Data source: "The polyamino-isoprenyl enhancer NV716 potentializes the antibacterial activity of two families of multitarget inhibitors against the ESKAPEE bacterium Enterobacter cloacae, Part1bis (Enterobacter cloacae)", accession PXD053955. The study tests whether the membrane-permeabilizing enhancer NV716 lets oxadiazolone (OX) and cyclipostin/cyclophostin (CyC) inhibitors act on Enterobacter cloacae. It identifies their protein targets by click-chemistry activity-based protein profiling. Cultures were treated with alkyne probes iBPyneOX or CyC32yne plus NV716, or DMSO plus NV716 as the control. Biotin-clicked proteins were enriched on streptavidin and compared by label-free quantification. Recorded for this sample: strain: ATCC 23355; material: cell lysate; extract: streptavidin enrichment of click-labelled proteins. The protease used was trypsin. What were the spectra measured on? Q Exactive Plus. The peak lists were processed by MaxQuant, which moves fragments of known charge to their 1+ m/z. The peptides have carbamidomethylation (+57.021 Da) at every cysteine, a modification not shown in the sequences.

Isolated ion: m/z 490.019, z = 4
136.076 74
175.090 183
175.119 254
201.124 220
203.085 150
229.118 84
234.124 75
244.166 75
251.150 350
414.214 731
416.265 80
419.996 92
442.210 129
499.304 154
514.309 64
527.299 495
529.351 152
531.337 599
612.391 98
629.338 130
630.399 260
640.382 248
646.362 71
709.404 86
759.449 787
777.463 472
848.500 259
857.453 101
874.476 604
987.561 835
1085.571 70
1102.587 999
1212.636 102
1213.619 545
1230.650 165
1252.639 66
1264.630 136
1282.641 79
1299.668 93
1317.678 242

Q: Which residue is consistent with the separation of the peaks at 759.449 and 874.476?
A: The interval measures 115.027 and matches aspartate (D), residue mass 115.027.

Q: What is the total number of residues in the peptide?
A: Length: 16 residues.

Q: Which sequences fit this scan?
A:
  LHYLLSQDLDIDSIRR	99%

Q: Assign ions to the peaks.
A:
  136.076 Imm-Y
  175.119 y1
  201.124 int LS
  229.118 int DL
  251.150 b2
  414.214 b3
  499.304 a4
  514.309 y4-NH3
  527.299 b4
  531.337 y4
  612.391 a5
  629.338 y5-NH3
  640.382 b5
  646.362 y5
  709.404 b6-H2O
  759.449 y6
  857.453 y7-NH3
  874.476 y7
  987.561 y8
  1102.587 y9
  1212.636 y10-H2O
  1213.619 y10-NH3
  1230.650 y10
  1299.668 y11-H2O
  1317.678 y11